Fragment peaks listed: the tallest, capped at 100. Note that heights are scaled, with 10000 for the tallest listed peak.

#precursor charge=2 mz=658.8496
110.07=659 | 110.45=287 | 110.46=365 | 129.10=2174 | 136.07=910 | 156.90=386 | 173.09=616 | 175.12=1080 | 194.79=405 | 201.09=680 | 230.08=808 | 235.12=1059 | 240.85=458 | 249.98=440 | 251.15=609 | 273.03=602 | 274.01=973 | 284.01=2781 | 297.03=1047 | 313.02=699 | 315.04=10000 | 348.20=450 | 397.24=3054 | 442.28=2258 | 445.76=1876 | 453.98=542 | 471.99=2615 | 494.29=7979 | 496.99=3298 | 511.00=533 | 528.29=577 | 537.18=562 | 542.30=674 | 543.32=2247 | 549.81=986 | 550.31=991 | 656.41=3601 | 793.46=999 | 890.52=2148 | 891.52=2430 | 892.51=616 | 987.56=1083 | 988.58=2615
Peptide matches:
1) AEQ(deam)PPHLTPGIR, high
Modified residues: deamidation on Q3 | Elemental formula: C58H93N17O18 | Calculated mass: 1315.6884 Da | Share of listed intensity explained: 50% | Bonds covered: 8 of 11 | Organism: Homo sapiens | Observed mass: 1315.685 Da
What each peak is: 110.07 (imm. H), 173.09 (a2), 175.12 (y1), 201.09 (b2), 235.12 (PH internal), 251.15 (HL internal), 348.20 (PHL internal), 397.24 (y7++), 442.28 (y4), 445.76 (y8++), 494.29 (y9++), 543.32 (y5), 549.81 (y10-H2O++), 550.31 (y10-NH3++), 656.41 (y6), 793.46 (y7), 890.52 (y8), 891.52 (y8 isotope), 987.56 (y9)

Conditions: Source organism: Homo sapiens. Note that fragmentation was by HCD.